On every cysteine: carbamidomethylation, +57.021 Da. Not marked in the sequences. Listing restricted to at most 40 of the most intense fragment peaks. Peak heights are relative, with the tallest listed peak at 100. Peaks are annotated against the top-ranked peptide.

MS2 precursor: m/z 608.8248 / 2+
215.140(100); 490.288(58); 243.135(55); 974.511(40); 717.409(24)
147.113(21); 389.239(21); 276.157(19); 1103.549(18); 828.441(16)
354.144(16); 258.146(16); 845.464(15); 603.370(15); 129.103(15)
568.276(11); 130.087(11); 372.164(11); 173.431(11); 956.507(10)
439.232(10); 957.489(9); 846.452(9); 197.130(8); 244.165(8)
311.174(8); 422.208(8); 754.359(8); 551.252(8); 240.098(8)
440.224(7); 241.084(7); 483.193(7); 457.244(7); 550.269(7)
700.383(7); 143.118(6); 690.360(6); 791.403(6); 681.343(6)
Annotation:
129.10 → y1-H2O
130.09 → y1-NH3
147.11 → y1
215.14 → a2
243.14 → b2
258.15 → y2-H2O
276.16 → y2
389.24 → y3
490.29 → y4
603.37 → y5
700.38 → y6-NH3
717.41 → y6
828.44 → y7-NH3
845.46 → y7
956.51 → y8-H2O
957.49 → y8-NH3
974.51 → y8
1103.55 → y9
Peptide call: LEEQNITLEK
Conf.: 0.99
Chemical formula: C52H89N13O20
Mass error: +0.3 ppm
Bonds covered: 9 of 9
Protein match: DUF1858 domain-containing protein (HMPREF0397_1696, D5RER1)
Position in protein: 40-49

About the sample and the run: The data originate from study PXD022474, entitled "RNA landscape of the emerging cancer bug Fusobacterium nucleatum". The sample material stems from Fusobacterium nucleatum subsp. nucleatum ATCC 23726. Experimental condition: strain: ATCC 23726. Proteins were digested with trypsin. Tandem mass spectra were obtained on Orbitrap Fusion by means of HCD fragmentation.